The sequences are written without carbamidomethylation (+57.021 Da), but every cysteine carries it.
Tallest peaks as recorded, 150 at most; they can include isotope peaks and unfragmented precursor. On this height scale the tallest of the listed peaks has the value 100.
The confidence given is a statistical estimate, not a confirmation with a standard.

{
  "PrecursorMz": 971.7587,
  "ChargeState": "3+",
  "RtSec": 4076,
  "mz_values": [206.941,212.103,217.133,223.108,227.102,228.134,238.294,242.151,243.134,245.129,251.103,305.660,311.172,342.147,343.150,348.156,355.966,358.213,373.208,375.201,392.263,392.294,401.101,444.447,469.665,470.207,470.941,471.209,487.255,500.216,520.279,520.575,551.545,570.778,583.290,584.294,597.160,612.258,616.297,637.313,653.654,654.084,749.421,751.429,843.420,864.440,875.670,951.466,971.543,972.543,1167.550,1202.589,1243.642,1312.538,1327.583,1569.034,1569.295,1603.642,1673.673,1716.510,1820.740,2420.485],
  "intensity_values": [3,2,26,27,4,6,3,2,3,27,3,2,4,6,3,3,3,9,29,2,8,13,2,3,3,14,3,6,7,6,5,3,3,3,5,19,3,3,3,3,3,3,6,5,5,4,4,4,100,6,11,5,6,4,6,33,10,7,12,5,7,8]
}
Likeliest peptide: SYPFLEELNFACDCSESDKTFPEK
Confidence: 90%
PTMs: only the fixed ones | Formula: C128H185N29O45S2 | Mass error: +0.8 ppm | Intensity explained: 26% | Cleavages seen: 11 of 23 | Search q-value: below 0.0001
Assigned peaks: a2 = 223.108, b2 = 251.103, b3 = 348.156, internal-PFL = 358.213, y3 = 373.208, internal-LNF = 375.201, internal-PFLE = 487.255, y4 = 520.279, internal-PFLEE = 616.297, y6 = 749.421, y7 = 864.440, y8 = 951.466, y10 = 1167.550, y11 = 1327.583, y14 = 1673.673, y15 = 1820.740

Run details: The sample derives from Schistosoma mansoni. Recorded for this sample: material: esophageal fragment; time: adult, 45 days after mouse infection. The proteins were cleaved with trypsin.